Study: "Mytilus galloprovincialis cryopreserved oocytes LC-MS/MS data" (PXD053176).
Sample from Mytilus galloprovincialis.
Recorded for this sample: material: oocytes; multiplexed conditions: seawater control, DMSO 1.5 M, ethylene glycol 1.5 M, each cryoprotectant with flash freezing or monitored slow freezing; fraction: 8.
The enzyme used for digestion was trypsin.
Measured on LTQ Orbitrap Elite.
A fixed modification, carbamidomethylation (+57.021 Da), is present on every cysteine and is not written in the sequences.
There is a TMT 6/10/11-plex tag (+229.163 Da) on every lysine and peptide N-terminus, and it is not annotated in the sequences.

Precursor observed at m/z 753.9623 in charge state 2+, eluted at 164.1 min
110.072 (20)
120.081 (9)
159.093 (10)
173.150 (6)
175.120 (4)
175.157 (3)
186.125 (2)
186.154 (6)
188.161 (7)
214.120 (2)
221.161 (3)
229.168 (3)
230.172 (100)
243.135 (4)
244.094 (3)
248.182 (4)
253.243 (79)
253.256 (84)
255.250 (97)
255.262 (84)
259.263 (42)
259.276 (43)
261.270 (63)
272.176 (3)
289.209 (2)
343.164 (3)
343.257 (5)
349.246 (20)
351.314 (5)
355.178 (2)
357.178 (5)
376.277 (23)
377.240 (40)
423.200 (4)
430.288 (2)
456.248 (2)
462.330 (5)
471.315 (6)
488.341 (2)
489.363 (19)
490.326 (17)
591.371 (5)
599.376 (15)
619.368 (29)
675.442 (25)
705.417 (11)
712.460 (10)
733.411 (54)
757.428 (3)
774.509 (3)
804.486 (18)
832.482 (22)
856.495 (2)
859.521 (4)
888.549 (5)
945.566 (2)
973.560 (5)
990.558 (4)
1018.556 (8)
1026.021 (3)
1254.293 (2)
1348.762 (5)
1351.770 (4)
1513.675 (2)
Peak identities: 376.277 y1, 489.363 y2, 675.442 y3, 774.509 y4, 888.549 y5, 377.240 b1, 490.326 b2, 619.368 b3, 733.411 b4, 832.482 b5, 1018.556 b6, 349.246 a1, 462.330 a2, 591.371 a3, 705.417 a4, 804.486 a5, 343.164 int ENV, 357.178 int LEN, 456.248 int LENV, 120.081 F immonium, 159.093 W immonium, 230.172 tag ion
Suggested sequence: FLENVWLK
Reliability: near certain
Mods: only the fixed ones
Chemical formula: C68[13C]8H117N13[15N]2O16
Monoisotopic mass: 1505.9012 Da
Bonds covered: 7 of 7
Protein: Glutathione S-transferase (MGAL_10B053610, A0A8B6ELX0)
Protein positions: 147-154
Residues the ladder does not order: none